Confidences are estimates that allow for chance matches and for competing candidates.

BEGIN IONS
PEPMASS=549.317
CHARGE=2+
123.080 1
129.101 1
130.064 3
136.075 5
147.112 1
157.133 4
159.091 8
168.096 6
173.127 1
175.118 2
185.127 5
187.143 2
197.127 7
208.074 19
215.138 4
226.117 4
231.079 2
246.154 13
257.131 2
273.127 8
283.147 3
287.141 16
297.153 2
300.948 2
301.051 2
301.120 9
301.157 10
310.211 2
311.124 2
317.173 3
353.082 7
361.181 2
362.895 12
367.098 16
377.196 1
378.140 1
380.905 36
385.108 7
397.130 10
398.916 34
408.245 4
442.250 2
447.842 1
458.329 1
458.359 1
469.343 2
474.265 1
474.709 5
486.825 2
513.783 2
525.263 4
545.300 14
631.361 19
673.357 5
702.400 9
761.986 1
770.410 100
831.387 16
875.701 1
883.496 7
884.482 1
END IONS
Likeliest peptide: LTLPQAIDAR [0.99]
Modifications: none; Monoisotopic mass: 1096.6241 Da; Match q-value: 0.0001; Measured neutral mass: 1096.619 Da; Stretches of unproven order: L1-T2
Fragment matches:
- y1, 175.118
- a2, 187.143
- b2-H2O, 197.127
- b2, 215.138
- y2, 246.154
- internal-PQA, 297.153
- b3-H2O, 310.211
- y3, 361.181
- y7-NH3++, 377.196
- y8++, 442.250
- y4, 474.265
- internal-PQAID, 525.263
- y5, 545.300
- y6, 673.357
- y7, 770.410
- y8, 883.496

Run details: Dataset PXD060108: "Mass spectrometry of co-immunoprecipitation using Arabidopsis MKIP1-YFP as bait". Organism(s): Arabidopsis thaliana. The sample: strain: Col-0; extract: anti-YFP co-immunoprecipitate. Enzyme: trypsin. Instrument for these spectra: Q Exactive. Note that fragments of known charge are reported as if singly charged.